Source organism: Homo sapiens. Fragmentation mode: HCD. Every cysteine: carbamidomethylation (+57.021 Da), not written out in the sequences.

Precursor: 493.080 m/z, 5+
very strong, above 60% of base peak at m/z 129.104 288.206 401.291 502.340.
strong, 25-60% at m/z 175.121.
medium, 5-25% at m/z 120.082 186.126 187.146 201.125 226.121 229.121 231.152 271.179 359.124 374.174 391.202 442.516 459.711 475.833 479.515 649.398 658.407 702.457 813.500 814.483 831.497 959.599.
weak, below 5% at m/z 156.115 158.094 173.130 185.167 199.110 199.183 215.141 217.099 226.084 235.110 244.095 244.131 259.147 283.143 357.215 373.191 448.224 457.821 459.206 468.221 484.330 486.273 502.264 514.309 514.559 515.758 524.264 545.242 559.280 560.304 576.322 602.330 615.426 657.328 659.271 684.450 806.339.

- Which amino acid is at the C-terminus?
  Arginine, i.e. R.

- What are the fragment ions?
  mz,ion
175.12,y(1) +R
288.21,y(2) +L
401.29,y(3) +L
502.34,y(4) +T
615.43,y(5) +L
702.46,y(6) +S
831.50,y(7) +E
959.60,y(8) +K
658.41,y(11)(2+) +DKI
391.20,b(3) +KFD
448.22,b(4) +G
576.32,b(5) +K
524.26,b(9)(2+)
158.09,y(1)-17
271.18,y(2)-17
484.33,y(4)-18
684.45,y(6)-18
814.48,y(7)-17
649.40,y(11)-18(2+)
259.15,b(2)-17
373.19,b(3)-18
374.17,b(3)-17
459.21,b(8)-17(2+)
173.13,SL-28 internal
186.13,GK internal
187.15,LT-28 internal
201.13,SL internal
215.14,LT internal
226.08,NE-18 internal
229.12,DL internal
244.10,NE internal
244.13,DK internal
357.22,DKI internal
359.12,NED internal
120.08,immonium F

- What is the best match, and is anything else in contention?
  KFDGKNEDLVDKIKESLTLLR
Estimated probability: 0.90